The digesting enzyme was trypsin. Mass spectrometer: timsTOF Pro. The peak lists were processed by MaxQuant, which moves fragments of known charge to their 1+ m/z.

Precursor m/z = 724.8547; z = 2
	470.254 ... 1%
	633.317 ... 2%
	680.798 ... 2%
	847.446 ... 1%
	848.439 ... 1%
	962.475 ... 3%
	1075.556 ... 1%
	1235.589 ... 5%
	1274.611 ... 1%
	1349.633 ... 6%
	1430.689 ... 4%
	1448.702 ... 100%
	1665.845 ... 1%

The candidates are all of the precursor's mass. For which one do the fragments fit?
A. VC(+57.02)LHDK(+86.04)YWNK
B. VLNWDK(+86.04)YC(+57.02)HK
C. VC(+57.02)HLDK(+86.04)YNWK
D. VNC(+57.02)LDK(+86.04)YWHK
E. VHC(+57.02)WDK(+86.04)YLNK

(D)

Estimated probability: 90%
Ions assigned: 1448.702 -> p, 1349.633 -> y(9), 1235.589 -> y(8), 962.475 -> y(6), 633.317 -> y(4), 470.254 -> y(3), 1075.556 -> y(7), 847.446 -> y(5)